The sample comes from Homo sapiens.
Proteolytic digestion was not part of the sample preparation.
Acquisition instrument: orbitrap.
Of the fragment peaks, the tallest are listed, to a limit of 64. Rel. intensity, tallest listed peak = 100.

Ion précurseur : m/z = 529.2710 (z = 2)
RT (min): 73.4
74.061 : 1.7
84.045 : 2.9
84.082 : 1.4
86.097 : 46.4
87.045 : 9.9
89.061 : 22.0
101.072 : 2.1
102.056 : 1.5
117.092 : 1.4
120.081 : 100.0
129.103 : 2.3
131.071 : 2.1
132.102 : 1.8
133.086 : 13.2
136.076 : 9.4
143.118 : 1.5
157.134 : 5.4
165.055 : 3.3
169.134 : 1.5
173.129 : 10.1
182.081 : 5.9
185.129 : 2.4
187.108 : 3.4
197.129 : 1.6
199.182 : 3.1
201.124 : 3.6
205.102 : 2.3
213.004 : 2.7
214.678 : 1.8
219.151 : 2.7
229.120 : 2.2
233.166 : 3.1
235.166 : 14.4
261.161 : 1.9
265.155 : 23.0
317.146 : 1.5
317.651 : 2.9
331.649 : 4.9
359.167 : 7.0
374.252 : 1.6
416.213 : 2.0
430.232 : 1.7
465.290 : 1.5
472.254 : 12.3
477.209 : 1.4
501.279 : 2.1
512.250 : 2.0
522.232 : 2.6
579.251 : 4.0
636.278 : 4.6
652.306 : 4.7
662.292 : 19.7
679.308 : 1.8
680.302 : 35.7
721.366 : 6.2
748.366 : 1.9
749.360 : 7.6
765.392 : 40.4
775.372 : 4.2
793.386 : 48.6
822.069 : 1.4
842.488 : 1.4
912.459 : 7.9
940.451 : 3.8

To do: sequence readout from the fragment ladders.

A neutral mass of 1056.527 Da follows from the precursor at m/z 529.2710 with charge 2+.

b fragments, read from the N-terminus, starting with one proton (1.007):
b? 359.167: +358.160 = a gap of unknown composition
b? 522.232: +163.065 = Y
b? 579.251: +57.019 = G
b? 680.302: +101.051 = T
b? 793.386: +113.084 = L/I
b? 940.451: +147.065 = F
From the last b ion up to MH+ less water: 99.07 = V

Sequence with mass gaps: <358.160>YGTLFV. Any L could be I.

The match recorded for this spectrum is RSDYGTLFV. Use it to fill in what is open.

358.160 = RSD (calculated 358.160)
Whole peptide: calculated 1056.524 Da, measured 1056.527.

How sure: confident, 99%
Ion assignments: 74.06 [Imm-T], 86.10 [Imm-L/I], 120.08 [Imm-F], 136.08 [Imm-Y], 233.17 [internal LF-CO], 261.16 [internal LF], 265.16 [y2], 331.65 [b6-H2O^2+], 359.17 [b3], 522.23 [b4], 579.25 [b5], 652.31 [a6], 662.29 [b6-H2O], 680.30 [b6], 765.39 [a7], 775.37 [b7-H2O], 793.39 [b7], 912.46 [a8], 940.45 [b8]